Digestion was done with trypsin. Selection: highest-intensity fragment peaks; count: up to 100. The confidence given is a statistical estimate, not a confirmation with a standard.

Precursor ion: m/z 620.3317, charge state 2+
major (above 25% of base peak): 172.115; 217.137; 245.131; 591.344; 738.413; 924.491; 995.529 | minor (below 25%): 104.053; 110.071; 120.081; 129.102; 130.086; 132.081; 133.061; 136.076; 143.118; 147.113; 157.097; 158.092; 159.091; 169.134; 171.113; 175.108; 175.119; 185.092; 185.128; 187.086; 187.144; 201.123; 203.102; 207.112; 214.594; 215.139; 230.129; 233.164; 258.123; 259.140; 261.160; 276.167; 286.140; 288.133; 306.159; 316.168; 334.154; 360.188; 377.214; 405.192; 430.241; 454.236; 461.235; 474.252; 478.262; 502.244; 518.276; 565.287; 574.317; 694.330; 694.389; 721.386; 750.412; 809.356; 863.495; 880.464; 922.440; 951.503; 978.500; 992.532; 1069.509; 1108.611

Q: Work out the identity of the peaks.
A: 104.053 [immonium M] | 120.081 [immonium F] | 158.092 [y1-NH3] | 159.091 [immonium W] | 175.108 [internal-TT-CO] | 175.119 [y1] | 185.092 [internal-TT-H2O] | 185.128 [internal-IA] | 187.144 [internal-IT-CO] | 203.102 [internal-TT] | 215.139 [internal-IT] | 217.137 [a2] | 230.129 [internal-AW-CO] | 233.164 [internal-FI-CO] | 245.131 [b2] | 258.123 [internal-AW] | 259.140 [y2-NH3] | 261.160 [internal-FI] | 276.167 [y2] | 306.159 [internal-WF-CO] | 316.168 [b3] | 334.154 [internal-WF] | 360.188 [y3-NH3] | 377.214 [y3] | 405.192 [internal-AWF] | 454.236 [y7-NH3++] | 461.235 [y4-NH3] | 474.252 [a4] | 478.262 [y4] | 502.244 [b4] | 518.276 [internal-IAWF] | 574.317 [y5-NH3] | 591.344 [y5] | 721.386 [y6-NH3] | 738.413 [y6] | 924.491 [y7] | 978.500 [y8-NH3] | 995.529 [y8] | 1108.611 [y9]

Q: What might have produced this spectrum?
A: MIAWFITTTR
Conf.: 99%

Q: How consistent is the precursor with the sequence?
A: Since the calculated m/z is 620.3314, the error works out to +0.6 ppm.

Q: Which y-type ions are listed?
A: y1, y2, y3, y4, y5, y6, y7, y8 and y9.

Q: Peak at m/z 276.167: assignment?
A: The peak at m/z 276.167 is y2: the last 2 residues (TR), charge 1+.